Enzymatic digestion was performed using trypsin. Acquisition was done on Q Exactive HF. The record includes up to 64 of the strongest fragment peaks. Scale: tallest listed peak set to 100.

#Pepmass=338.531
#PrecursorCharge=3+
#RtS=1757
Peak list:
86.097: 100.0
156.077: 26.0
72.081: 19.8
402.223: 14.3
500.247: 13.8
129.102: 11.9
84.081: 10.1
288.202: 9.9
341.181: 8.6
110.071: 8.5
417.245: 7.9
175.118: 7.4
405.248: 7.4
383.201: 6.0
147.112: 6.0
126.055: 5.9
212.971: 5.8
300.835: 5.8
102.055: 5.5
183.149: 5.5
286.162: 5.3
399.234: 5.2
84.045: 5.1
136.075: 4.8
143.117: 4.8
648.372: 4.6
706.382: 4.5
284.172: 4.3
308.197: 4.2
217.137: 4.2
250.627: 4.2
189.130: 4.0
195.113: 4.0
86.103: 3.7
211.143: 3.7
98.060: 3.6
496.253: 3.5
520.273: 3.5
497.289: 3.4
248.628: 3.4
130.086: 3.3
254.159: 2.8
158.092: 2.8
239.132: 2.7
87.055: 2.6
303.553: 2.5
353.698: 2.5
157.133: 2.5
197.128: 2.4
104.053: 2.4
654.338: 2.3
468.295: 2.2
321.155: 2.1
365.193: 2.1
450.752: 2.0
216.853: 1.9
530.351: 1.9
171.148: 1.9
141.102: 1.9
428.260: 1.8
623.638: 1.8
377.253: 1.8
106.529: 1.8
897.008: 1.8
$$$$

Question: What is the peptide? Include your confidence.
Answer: IPPPLPN[+0.9840]KH
Match confidence: probable
Alternatives: nothing close

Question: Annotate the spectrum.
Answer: 156.077: y1 +H; 284.172: y2 +K; 496.253: y4 +PN[+0.9840]; 248.628: y4^2+; 706.382: y6 +PL; 353.698: y6^2+; 402.223: y7^2+ +P; 450.752: y8^2+ +P; 300.835: y8^3+; 211.143: b2 +IP; 308.197: b3 +P; 405.248: b4 +P; 183.149: a2; 377.253: a4; 195.113: internal PP; 341.181: internal PN[+0.9840]K; 520.273: internal PPLPN[+0.9840]; 648.372: internal PPLPN[+0.9840]K; 84.081: imm K-NH3; 86.097: imm L/I; 110.071: imm H